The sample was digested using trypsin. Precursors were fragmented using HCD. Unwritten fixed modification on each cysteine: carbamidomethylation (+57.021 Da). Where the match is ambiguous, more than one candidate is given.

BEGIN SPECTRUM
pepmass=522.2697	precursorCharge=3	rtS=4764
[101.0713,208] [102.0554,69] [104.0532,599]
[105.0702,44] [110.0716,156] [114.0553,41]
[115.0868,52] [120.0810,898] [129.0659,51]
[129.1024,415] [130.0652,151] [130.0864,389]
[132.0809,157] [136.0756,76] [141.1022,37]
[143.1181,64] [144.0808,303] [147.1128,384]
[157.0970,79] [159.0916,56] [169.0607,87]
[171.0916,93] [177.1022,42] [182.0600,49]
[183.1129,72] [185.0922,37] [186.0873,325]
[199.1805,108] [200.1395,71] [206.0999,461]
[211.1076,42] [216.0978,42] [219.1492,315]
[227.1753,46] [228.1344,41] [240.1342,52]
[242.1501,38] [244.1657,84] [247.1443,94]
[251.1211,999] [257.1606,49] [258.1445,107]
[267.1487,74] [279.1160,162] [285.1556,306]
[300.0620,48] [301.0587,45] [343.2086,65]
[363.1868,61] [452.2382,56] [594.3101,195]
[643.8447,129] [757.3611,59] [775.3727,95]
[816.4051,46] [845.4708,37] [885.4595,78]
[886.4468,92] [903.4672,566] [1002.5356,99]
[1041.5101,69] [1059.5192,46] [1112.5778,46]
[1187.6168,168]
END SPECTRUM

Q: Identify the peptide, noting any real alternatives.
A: MFVGQVPRTWSEK (high)

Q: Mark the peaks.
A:
y1: 147.1128
y3: 363.1868
y7: 903.4672
y7^2: 452.2382
y8: 1002.5356
y10: 1187.6168
y10^2: 594.3101
y11^2: 643.8447
b2: 279.1160
y1-H2O: 129.1024
y1-NH3: 130.0864
y2-H2O: 258.1445
y7-H2O: 885.4595
y7-NH3: 886.4468
y9-H2O: 1112.5778
a2: 251.1211
int(VG): 157.0970
int(GQ): 186.0873
int(QV-CO): 200.1395
int(FV-CO): 219.1492
int(QV): 228.1344
int(FV): 247.1443
int(VGQ): 285.1556
int(PRTWSE): 757.3611
imm(Q): 101.0713
imm(E): 102.0554
imm(M): 104.0532
imm(F): 120.0810
imm(W): 159.0916